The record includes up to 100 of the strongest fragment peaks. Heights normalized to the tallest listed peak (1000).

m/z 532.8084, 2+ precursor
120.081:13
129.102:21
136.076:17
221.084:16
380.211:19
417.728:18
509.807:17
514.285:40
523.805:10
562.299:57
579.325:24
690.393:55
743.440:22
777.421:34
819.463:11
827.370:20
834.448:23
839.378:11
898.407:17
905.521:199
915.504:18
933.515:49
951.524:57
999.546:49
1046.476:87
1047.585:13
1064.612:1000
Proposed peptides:
1. RYLEKSGVL: 99%
PTMs: none | Formula: C48H81N13O14 | Precursor error: -0.3 ppm | Bonds covered: 5 of 8 | Taxon: Homo sapiens | Neutral mass: 1063.602 Da
Marked peaks: 562.299 [b4]; 690.393 [b5]; 777.421 [b6]; 834.448 [b7]; 417.728 [b7++]; 933.515 [b8]; 380.211 [b6-H2O++]; 915.504 [b8-H2O]; 905.521 [a8]; 523.805 [p-H2O++]; 1064.612 [p]; 136.076 [immonium Y]

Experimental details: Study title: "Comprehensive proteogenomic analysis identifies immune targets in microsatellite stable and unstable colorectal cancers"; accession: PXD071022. Species: Homo sapiens. Recorded for this sample: material: primary tumor tissue (large intestine); clinical group: colorectal adenocarcinoma; extract: HLA class I peptides (W6/32 immunoprecipitation). The peptides went into the measurement without being digested by a protease. Analysis was carried out on Orbitrap Ascend.